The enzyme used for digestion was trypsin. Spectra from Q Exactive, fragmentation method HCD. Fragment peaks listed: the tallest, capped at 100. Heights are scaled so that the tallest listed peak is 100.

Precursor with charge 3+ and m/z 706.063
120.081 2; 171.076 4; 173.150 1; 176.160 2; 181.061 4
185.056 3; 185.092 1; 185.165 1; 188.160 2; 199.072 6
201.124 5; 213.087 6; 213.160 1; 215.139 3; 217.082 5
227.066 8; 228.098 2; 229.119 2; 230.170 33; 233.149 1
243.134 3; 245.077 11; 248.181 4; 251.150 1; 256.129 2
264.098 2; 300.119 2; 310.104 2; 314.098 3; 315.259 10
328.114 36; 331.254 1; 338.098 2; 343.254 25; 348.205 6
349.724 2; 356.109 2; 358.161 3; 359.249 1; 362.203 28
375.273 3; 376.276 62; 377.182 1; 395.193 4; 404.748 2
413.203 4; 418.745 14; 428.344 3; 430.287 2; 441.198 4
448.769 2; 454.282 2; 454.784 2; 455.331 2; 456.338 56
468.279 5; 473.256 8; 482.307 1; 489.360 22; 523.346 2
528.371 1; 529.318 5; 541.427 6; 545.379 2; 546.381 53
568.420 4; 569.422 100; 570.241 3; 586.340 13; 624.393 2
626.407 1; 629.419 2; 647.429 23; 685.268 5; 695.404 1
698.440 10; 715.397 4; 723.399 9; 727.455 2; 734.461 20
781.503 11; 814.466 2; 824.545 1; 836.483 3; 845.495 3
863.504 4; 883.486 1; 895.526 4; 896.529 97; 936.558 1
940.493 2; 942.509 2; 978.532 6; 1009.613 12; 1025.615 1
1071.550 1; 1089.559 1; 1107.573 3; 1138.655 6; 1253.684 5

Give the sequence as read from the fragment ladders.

With a charge of 3+, the precursor at m/z 706.063 amounts to 2115.167 Da as a neutral molecule.

y series | from C-terminus | start H2O + H+ (19.018):
y1 376.276: +357.258 = K(+229.16)
y2 489.360: +113.084 = L/I
y3 546.381: +57.021 = G
y4 647.429: +101.048 = T
y5 734.461: +87.032 = S
y6 863.504: +129.043 = E
y7 978.532: +115.028 = D
y8 1107.573: +129.041 = E
From the last y ion to the intact peptide (MH+): 1008.60 = a gap, left open

b series | from N-terminus | start H+ (1.007):
b1 343.254: +342.247 = L/I with the terminal +229.16
b2 456.338: +113.084 = L/I
b3 569.422: +113.084 = L/I
b5 781.503: +212.081 = a gap (could be D + P, in either order)
b6 896.529: +115.026 = D
b7 1009.613: +113.084 = L/I
b8 1138.655: +129.042 = E
b9 1253.684: +115.029 = D

These steps get as far as (+229.16)-LLL<gap 212.081>DLEDESTGLK(+229.16), leaving the gaps open. Any L could be I.

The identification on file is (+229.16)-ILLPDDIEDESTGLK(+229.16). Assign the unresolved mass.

The gap of 212.081 is PD, calculated 212.080.
Its calculated mass is 2115.172 Da, and the precursor gives 2115.167.

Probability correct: 0.99
Ions assigned: int PD-28 at 185.092, int ES-18 at 199.072, int DI-28 at 201.124, int PD at 213.087, int IE-28 at 215.139, int ES at 217.082, int ED-18 at 227.066, int DI at 229.119, cleaved tag at 230.170, int IE at 243.134, int ED at 245.077, a1 at 315.259, int PDD at 328.114, b1 at 343.254, int DIE at 358.161, y1-17 at 359.249, y1 at 376.276, a2 at 428.344, int LPDD at 441.198, b2 at 456.338, y2 at 489.360, y3-18 at 528.371, a3 at 541.427, y3 at 546.381, b3 at 569.422, int PDDIE at 570.241, y4-18 at 629.419, y4 at 647.429, int PDDIED at 685.268, y5 at 734.461, b5 at 781.503, y6-18 at 845.495, y6 at 863.504, b6 at 896.529, y7 at 978.532, b7 at 1009.613, y8-18 at 1089.559, y8 at 1107.573, b8 at 1138.655, b9 at 1253.684